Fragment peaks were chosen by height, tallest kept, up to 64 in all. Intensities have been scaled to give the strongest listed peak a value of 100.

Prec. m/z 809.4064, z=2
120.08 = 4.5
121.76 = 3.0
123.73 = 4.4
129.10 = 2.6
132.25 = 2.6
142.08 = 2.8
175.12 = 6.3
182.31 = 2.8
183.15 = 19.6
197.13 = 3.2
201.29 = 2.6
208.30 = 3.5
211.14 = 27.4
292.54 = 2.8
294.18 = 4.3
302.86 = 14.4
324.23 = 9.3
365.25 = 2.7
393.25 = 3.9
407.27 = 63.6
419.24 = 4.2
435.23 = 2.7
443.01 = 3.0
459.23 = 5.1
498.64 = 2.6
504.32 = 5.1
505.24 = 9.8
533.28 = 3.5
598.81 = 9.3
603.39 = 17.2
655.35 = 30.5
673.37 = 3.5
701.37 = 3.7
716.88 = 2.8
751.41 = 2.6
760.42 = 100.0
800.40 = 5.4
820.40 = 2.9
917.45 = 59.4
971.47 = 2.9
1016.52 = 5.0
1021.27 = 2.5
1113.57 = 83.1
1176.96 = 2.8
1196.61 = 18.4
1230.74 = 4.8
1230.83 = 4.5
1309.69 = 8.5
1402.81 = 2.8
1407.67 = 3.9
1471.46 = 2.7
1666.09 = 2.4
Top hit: PLLT(ph)PVPASENPFR
Confidence: firm, 99%
Modified residues: phosphorylation on T4; Chemical formula: C71H113N18O23P; Calculated mass: 1616.7964 Da; Mass error: +1.2 ppm; Bonds covered: 9 of 13; Taxon: Homo sapiens; Measured neutral mass: 1616.798 Da; Order not fixed by the main ion series: P1-L2, A8-E10, P12-F13
Fragment matches:
760.42: precursor-H3PO4^2
1113.57: y10
407.27: b4-H3PO4
917.45: y8
655.35: y12-H3PO4^2
211.14: b2
183.15: a2
1196.61: y11-H3PO4
603.39: b6-H3PO4
505.24: b4
324.23: b3
598.81: y11-H3PO4^2
1309.69: y12-H3PO4
175.12: y1
800.40: precursor-H2O^2
504.32: b5-H3PO4
459.23: y8^2
1016.52: y9
120.08: imm. F
294.18: internal PVP
419.24: y3
1407.67: y12
701.37: b6
673.37: a6
533.28: y4
197.13: internal PV
820.40: y7

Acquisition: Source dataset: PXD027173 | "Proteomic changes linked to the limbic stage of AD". The biological source of the sample is Homo sapiens. Sample details: material: brain tissue, entorhinal cortex; clinical group: Alzheimer's disease (Braak stage III-IV); extract: Fe(III)-IMAC phosphopeptide enrichment. Enzyme used for proteolysis: trypsin. Instrument = Q Exactive HF; fragmentation = HCD.